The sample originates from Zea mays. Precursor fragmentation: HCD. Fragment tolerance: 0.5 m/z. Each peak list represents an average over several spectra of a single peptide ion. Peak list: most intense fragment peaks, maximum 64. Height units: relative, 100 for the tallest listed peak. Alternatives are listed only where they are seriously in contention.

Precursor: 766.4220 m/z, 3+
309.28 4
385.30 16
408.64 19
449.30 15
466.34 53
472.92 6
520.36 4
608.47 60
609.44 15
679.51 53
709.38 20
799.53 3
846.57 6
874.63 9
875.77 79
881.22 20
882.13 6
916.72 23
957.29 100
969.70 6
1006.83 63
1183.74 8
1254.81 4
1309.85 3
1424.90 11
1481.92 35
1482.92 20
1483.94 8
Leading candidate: TALVYPDRPAVVAAGHAAAPPPR [99%]
Modifications: none
Order not fixed by the main ion series: T1-A2, P6-V11, V12-A13, P20-R23
Assignments: y19++ (957.29) | y18++ (875.77) | y20++ (1006.83) | y6+ (608.47) | y7+ (679.51) | y4+ (466.34) | b15+ (1481.92) | b19++ or b8+ (916.72) | b15+ iso1 (1482.92) | b18++ (881.22) | y21+++ (709.38) | y8++ (408.64) | b4+ (385.30) | y4-NH3+ (449.30) | y6+ iso1 (609.44) | b14+ (1424.90) | b11+ (1183.74) | y10++ (472.92) | a12+ (1254.81) | y8-NH3+ (799.53)